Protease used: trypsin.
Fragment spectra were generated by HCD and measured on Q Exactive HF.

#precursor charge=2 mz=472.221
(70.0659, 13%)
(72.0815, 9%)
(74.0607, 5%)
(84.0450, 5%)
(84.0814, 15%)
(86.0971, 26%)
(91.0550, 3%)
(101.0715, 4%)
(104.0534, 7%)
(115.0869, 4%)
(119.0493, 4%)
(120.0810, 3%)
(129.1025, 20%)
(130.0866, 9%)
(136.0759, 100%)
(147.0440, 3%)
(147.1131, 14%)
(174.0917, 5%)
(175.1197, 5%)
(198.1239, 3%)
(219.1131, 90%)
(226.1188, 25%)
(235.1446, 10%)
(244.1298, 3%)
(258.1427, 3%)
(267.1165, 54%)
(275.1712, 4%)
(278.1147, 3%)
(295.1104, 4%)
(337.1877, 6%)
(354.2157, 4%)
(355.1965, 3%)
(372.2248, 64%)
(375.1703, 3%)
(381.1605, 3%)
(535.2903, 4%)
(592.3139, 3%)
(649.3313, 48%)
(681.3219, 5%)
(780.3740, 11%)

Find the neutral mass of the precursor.
It is 942.427 Da, since (m/z − 1.00728) × 2 gives that value.

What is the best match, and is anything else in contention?
YMGGYPQK
ID confidence: almost certain, 99%

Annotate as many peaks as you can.
* 70.07 = imm P
* 84.05 = imm Q-NH3
* 84.08 = imm K-NH3
* 101.07 = imm Q
* 104.05 = imm M
* 129.10 = y1-H2O
* 130.09 = y1-NH3
* 136.08 = imm Y
* 147.11 = y1
* 198.12 = internal-PQ-CO
* 226.12 = internal-PQ
* 258.14 = y2-NH3
* 267.12 = a2
* 275.17 = y2
* 278.11 = internal-GGY
* 295.11 = b2
* 354.22 = y3-H2O
* 355.20 = y3-NH3
* 372.22 = y3
* 535.29 = y4
* 592.31 = y5
* 649.33 = y6
* 780.37 = y7